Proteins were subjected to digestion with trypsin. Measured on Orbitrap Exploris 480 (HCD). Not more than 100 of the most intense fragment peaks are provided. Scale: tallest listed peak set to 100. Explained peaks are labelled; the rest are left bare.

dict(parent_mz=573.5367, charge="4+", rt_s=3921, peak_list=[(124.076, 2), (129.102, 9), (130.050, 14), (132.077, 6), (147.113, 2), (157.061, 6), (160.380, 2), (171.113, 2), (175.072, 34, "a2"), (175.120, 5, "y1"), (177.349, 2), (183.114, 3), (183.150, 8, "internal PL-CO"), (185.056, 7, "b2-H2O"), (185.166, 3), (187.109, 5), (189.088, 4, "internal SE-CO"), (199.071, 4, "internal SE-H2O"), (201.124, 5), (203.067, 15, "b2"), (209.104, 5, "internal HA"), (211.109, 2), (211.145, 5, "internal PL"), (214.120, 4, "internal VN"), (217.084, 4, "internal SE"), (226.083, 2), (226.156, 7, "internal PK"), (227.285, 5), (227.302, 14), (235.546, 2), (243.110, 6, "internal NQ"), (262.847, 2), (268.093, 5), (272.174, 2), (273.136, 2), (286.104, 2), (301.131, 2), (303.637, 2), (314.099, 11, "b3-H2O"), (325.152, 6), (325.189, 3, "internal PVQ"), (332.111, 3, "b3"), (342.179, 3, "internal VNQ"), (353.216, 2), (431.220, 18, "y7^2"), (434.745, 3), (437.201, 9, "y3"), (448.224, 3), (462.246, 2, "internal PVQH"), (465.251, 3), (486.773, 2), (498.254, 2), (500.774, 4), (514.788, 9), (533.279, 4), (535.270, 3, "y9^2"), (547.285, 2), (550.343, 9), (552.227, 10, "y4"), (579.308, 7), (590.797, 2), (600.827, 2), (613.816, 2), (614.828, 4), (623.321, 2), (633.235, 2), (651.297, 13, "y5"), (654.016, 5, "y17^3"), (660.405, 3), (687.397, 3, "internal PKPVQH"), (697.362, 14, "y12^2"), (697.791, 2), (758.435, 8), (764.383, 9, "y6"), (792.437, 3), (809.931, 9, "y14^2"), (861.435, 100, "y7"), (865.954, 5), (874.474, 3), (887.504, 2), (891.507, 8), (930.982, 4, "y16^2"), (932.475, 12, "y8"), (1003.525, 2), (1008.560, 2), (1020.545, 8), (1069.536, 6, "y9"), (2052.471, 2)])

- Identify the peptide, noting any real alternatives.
  DSEVNQPKPVQHAPLVDC[+45.9877]IR
P(correct): 0.99

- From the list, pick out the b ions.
  b2 and b3.

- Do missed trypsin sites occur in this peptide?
  No missed sites.

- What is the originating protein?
  (thale cress) hypothetical protein (AT9943_LOCUS3133, A0A7G2E0N8), residues 562 to 581 (not unique: other genes encoding it, 4).

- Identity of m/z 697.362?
  It is y12^2 at m/z 697.362: the last 12 residues (PVQHAPLVDCIR), charge 2+.